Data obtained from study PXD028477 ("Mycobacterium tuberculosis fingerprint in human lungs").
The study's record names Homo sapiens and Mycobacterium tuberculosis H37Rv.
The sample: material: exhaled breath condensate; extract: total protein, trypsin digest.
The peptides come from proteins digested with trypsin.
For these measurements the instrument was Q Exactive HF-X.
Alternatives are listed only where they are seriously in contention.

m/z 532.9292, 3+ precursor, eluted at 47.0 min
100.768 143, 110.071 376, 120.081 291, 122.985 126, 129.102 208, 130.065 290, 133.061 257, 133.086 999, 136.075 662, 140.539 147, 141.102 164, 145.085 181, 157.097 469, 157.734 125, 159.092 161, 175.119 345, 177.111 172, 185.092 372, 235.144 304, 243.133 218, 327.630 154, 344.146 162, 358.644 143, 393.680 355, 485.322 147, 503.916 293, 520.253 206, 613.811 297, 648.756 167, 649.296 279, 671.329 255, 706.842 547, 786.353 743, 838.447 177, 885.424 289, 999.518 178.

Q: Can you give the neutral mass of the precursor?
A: 1595.766 Da, obtained as 3 × (m/z − 1.00728).

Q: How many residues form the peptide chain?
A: The peptide is 14 residues long.

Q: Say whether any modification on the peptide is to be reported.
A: None to report.

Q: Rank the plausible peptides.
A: SPADVELVHEVMDR, 99%

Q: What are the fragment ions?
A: 110.071 immonium H, 157.097 a2, 175.119 y1, 185.092 b2, 243.133 internal EL, 344.146 internal DVE, 393.680 y6++, 503.916 y13+++, 520.253 y4, 613.811 y10++, 649.296 y5, 671.329 y11++, 706.842 y12++, 786.353 y6, 885.424 y7